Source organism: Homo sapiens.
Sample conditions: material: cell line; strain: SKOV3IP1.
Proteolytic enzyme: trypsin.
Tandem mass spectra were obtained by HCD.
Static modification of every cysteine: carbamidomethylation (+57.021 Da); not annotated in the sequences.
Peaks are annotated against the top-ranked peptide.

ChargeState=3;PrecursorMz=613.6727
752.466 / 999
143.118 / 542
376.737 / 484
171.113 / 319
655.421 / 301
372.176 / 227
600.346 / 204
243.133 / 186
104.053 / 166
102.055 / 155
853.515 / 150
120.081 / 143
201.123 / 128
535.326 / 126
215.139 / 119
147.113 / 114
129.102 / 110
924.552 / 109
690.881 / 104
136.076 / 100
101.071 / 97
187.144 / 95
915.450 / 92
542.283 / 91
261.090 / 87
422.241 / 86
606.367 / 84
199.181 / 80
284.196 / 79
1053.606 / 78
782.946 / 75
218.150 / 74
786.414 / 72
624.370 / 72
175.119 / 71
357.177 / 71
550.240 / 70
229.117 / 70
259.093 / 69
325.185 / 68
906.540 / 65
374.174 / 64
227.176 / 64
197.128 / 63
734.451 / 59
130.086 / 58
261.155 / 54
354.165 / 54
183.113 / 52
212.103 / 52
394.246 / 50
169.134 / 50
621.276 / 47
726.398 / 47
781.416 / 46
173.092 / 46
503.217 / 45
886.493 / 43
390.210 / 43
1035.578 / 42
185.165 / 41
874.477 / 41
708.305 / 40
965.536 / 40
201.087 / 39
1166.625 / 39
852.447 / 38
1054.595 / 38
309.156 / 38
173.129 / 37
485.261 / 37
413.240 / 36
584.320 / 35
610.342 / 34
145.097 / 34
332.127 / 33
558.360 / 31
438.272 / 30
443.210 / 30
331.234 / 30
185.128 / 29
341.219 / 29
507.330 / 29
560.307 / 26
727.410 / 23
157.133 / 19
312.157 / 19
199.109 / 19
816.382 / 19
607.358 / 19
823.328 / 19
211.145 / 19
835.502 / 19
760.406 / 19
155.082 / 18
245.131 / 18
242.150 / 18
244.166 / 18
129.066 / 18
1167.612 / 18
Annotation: 147.113: y1 +K | 218.150: y2 +A | 331.234: y3 +L | 558.360: y5 +NL | 655.421: y6 +P | 752.466: y7 +P | 376.737: y7^2 | 853.515: y8 +T | 924.552: y9 +A | 171.113: b2 +AV | 284.196: b3 +L | 413.240: b4 +E | 542.283: b5 +E | 786.414: b7 +LM | 915.450: b8 +E | 129.102: y1-H2O | 130.086: y1-NH3 | 201.123: y2-NH3 | 835.502: y8-H2O | 906.540: y9-H2O | 1035.578: y10-H2O | 1166.625: y11-H2O | 1167.612: y11-NH3 | 143.118: a2 | 145.097: internal-AT-CO | 155.082: internal-AT-H2O | 157.133: internal-LA-CO | 173.092: internal-AT | 185.128: internal-LA | 199.109: internal-TP | 199.181: internal-LL-CO | 201.087: internal-EA | 212.103: internal-PN | 215.139: internal-LE-CO | 227.176: internal-LL | 243.133: internal-LE | 245.131: internal-LM | 259.093: internal-EE | 261.090: internal-ME | 309.156: internal-PPN | 325.185: internal-PNL | 332.127: internal-MEA | 341.219: internal-NLL | 354.165: internal-LEE-H2O | 372.176: internal-LEE | 374.174: internal-ELM | 422.241: internal-PPNL | 438.272: internal-PNLL | 485.261: internal-LEEL | 503.217: internal-EELM | 535.326: internal-PPNLL | 102.055: imm E | 104.053: imm M
Candidates, best first:
  AVLEELMEATPPNLLAK [0.99]
Modified residues: none
Mass error: +5.6 ppm
Matched intensity: 71%
Backbone bonds with an ion: 13 of 16
Neutral mass: 1837.996 Da